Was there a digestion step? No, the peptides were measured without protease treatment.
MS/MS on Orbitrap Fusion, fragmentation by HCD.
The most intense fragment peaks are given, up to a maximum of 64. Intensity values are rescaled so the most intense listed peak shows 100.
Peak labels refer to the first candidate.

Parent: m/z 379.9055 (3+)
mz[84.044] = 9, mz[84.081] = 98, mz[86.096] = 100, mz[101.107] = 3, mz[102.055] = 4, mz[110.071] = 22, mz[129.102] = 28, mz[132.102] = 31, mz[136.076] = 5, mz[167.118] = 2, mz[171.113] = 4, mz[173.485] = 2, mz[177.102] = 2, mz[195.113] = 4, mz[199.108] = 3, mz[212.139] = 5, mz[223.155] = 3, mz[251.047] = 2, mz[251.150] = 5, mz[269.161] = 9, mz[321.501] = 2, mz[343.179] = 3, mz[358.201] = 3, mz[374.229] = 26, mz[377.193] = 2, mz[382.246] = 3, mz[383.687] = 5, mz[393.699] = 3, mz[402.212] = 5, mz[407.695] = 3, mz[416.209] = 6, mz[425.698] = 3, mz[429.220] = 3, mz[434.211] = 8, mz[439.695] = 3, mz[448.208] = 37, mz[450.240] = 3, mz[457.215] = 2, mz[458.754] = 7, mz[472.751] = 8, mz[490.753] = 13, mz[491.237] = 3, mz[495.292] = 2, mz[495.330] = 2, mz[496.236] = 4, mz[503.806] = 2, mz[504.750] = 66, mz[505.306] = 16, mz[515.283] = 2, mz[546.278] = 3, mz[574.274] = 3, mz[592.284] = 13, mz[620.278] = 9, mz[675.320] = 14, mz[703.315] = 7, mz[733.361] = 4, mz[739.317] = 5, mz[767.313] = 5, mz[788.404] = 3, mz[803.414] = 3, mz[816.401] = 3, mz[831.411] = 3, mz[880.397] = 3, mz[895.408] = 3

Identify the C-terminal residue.
Residue: leucine or isoleucine (L/I).

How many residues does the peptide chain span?
10 residues.

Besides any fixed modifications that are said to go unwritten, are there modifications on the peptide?
Nope.

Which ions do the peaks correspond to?
- 84.081: imm(K-NH3)
- 86.096: imm(L/I)
- 101.107: a1
- 110.071: imm(H)
- 132.102: y1
- 199.108: b4-NH3^2+
- 251.150: y2-H2O
- 269.161: y2
- 374.229: p-NH3^3+
- 382.246: y3
- 495.292: b9-NH3^2+
- 495.330: y4
- 503.806: b9^2+
- 505.306: y9^2+
- 515.283: b5

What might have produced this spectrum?
1. KPTSTKIIHL, 98%

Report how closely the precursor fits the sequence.
With a calculated m/z of 379.9045, the error comes to +2.6 ppm.

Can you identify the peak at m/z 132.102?
The ion y1 accounts for m/z 132.102: the last residue (L), charge 1+.

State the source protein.
Sterile alpha motif domain-containing protein 9 (SAMD9, Q5K651), residues 726 to 735.

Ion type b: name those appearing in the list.
b5 and b9.